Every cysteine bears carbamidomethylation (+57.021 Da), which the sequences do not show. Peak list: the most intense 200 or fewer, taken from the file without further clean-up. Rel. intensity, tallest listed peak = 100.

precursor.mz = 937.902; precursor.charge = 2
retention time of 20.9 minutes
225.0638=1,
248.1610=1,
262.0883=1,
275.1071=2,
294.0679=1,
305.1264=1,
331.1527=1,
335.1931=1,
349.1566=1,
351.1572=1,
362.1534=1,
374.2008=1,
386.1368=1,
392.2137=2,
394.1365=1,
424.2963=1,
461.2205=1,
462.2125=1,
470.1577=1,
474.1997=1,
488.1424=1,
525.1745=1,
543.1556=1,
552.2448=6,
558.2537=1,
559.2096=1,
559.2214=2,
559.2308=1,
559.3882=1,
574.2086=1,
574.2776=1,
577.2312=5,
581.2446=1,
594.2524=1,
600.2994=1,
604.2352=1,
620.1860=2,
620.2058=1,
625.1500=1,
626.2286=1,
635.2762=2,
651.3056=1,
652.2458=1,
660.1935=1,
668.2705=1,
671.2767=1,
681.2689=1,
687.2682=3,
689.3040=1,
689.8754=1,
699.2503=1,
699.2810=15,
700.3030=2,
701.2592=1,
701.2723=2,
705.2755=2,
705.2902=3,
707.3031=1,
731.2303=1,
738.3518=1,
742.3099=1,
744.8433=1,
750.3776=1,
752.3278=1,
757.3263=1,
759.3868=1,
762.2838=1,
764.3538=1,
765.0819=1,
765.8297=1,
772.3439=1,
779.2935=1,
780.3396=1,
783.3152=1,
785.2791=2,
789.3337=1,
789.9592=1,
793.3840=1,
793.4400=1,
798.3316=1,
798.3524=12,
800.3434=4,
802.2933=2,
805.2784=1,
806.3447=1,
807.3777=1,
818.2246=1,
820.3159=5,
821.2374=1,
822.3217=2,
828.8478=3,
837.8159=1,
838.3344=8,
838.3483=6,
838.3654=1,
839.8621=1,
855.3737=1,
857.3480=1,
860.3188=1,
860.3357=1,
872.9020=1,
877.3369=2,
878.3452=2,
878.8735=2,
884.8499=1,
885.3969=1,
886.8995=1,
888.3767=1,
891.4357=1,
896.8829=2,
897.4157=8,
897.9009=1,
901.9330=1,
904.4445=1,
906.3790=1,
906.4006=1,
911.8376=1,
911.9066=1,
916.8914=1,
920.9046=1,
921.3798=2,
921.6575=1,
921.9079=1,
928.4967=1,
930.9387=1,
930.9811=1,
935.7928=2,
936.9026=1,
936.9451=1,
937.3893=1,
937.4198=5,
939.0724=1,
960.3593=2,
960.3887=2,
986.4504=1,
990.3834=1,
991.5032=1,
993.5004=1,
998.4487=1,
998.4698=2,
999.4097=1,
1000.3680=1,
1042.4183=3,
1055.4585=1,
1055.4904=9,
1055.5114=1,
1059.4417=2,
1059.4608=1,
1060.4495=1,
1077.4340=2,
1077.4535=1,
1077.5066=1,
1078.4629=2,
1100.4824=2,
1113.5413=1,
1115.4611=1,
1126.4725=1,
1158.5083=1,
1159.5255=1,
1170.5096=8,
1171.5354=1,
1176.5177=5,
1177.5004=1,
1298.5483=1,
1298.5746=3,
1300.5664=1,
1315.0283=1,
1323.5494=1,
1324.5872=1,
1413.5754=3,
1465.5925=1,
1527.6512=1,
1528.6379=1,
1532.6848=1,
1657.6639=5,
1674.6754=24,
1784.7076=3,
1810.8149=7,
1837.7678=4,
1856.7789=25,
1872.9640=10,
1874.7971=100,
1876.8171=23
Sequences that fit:
#1 TVM[Oxidation]NDQDGTVVM[Oxidation]CGSTK: 99%
Modifications: oxidation on M3 and oxidation on M12 | Chemical formula: C72H123N21O31S3 | Calculated monoisotopic mass: 1873.7856 Da | Explained intensity: 51% | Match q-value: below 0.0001
Explained peaks: 248.1610 = y2; 335.1931 = y3; 392.2137 = y4; 552.2448 = y5; 699.2810 = y6; 798.3524 = y7; 897.4157 = y8; 998.4698 = y9; 1055.4904 = y10; 1170.5096 = y11; 1298.5746 = y12; 707.3031 = y13^2; 1527.6512 = y14; 1674.6754 = y15; 577.2312 = b5; 705.2902 = b6; 820.3159 = b7; 877.3369 = b8; 1077.4535 = b10; 1176.5177 = b11; 1323.5494 = b12; 374.2008 = y4-H2O; 681.2689 = y6-H2O; 780.3396 = y7-H2O; 1657.6639 = y15-NH3; 828.8478 = y15-H2O^2; 878.8735 = y16-NH3^2; 559.2214 = b5-H2O; 687.2682 = b6-H2O; 802.2933 = b7-H2O; 860.3188 = b8-NH3; 960.3593 = b9-H2O; 1059.4417 = b10-H2O; 1158.5083 = b11-H2O; 1465.5925 = b13-H2O; 1874.7971 = prec; 878.3452 = b8 M+1; 1060.4495 = b10-H2O M+1

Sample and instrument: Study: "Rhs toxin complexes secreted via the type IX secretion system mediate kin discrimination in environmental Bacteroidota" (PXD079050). The material is from Chryseobacterium nematophagum. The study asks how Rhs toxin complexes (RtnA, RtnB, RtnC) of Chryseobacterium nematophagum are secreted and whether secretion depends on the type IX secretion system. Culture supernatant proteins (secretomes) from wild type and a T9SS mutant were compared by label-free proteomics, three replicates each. Recorded for this sample: material: culture supernatant (secreted proteins); genotype: wild type; time: overnight culture; extract: TCA precipitation. Digestion was done with trypsin. Spectra from timsTOF HT.